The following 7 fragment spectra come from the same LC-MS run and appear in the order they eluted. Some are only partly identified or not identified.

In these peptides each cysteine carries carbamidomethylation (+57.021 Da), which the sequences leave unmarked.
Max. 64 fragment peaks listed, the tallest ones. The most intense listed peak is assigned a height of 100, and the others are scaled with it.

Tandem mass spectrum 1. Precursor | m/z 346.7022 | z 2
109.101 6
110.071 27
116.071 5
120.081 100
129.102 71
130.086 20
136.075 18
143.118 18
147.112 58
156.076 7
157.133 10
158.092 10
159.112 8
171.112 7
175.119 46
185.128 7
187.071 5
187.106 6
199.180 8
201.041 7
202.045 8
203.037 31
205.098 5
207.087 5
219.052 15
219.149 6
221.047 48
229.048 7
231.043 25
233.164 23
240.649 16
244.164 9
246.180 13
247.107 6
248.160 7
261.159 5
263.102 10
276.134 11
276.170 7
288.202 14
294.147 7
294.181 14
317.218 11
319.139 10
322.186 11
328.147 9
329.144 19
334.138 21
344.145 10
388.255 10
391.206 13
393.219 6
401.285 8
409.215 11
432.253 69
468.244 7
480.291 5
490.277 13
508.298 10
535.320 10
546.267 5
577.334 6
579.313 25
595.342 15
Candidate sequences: unknown

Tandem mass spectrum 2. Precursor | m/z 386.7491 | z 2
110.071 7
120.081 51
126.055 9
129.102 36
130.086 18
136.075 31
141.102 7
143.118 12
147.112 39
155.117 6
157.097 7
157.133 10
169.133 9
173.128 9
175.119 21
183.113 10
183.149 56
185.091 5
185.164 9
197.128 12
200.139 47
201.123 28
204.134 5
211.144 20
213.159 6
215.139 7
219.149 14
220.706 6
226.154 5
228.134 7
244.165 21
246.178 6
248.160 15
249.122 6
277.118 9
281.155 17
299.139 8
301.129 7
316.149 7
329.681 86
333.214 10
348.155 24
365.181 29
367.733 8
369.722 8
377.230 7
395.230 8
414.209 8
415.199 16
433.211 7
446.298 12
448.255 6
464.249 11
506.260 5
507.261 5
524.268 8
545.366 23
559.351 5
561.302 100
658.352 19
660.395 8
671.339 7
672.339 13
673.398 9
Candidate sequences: {"NIVLSVK": "85%", "none of these": "15%"}
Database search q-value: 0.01
Ions assigned: 129.102 -> y1-H2O, 130.086 -> y1-NH3, 147.112 -> y1, 200.139 -> a2, 215.139 -> y4-NH3²⁺, 228.134 -> b2, 246.178 -> y2, 333.214 -> y3, 446.298 -> y4, 545.366 -> y5

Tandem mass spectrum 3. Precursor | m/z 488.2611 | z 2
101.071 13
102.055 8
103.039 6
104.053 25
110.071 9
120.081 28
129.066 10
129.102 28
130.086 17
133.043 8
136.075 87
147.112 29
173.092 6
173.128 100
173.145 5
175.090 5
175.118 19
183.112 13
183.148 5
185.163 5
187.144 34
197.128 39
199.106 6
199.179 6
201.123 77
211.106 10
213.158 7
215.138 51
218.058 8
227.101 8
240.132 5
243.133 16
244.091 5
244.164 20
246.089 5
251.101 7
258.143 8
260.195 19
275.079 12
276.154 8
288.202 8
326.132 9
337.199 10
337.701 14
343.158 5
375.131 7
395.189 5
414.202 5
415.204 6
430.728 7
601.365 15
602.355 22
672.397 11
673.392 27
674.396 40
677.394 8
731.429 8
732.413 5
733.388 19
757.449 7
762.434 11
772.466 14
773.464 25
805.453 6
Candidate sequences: {"EIMNEVLK": "75%", "none of these": "25%"}
Ions assigned: 102.055 -> a1, 104.053 -> imm M, 129.102 -> y1-H2O, 130.086 -> y1-NH3, 147.112 -> y1, 215.138 -> a2, 243.133 -> b2, 260.195 -> y2, 733.388 -> y6

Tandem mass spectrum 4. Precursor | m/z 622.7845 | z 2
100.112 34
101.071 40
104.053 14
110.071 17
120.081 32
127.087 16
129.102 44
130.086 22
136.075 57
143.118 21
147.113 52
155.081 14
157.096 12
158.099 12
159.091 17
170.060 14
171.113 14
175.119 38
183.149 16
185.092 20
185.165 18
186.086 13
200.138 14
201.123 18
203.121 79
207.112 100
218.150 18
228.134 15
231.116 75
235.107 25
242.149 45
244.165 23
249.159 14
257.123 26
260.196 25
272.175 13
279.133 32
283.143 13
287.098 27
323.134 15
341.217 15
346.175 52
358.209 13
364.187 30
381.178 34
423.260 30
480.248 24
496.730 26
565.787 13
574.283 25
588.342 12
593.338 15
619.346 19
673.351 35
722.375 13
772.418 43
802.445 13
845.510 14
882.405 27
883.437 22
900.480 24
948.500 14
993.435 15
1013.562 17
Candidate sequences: none found
A peptide near this m/z would explain some peaks: MVIQVVSENPK, 2+, precursor 622.34. Ions: 147.113 -> y1, 231.116 -> b2, 244.165 -> y2, 358.209 -> y3, 574.283 -> y5, 673.351 -> y6, 772.418 -> y7, 900.480 -> y8, 1013.562 -> y9

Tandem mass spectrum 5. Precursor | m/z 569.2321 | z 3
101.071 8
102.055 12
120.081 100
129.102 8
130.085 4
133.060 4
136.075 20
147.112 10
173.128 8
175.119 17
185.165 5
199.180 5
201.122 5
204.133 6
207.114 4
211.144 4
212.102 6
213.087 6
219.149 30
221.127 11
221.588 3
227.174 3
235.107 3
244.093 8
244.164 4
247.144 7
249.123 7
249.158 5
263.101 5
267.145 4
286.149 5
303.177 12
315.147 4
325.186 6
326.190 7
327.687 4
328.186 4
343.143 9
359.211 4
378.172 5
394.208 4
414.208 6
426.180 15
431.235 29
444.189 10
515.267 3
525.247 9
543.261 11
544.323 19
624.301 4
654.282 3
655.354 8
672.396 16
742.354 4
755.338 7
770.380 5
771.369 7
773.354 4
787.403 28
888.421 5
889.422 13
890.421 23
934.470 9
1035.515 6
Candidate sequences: not identified

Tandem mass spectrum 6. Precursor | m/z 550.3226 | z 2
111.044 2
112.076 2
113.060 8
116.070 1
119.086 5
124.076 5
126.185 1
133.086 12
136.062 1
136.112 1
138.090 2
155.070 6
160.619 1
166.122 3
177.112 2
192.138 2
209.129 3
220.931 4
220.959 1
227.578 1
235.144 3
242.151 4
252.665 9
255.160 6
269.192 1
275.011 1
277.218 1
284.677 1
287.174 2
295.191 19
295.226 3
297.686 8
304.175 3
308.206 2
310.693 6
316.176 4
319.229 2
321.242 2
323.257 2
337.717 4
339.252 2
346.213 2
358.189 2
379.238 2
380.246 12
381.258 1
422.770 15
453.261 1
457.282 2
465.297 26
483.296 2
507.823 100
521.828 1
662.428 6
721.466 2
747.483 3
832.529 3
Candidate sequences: no peptide assigned

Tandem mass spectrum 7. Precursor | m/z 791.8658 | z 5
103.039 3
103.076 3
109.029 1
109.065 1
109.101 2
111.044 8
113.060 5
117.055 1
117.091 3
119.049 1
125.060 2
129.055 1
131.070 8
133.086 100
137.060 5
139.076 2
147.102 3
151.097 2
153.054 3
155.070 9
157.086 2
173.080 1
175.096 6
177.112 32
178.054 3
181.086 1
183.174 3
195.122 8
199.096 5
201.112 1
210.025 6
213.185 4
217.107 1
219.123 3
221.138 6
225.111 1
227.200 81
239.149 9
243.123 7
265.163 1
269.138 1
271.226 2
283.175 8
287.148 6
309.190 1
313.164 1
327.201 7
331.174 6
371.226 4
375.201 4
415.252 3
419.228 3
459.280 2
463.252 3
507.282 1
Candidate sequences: unassigned

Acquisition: Sample source (organism): Arabidopsis thaliana. The sample: material: anthers; time: flower stage 12-15; genotype: QQS overexpression (35S:QQS-GFP); extract: anti-GFP immunoprecipitation. Peptides were generated by digestion with trypsin. Setup: LTQ, HCD.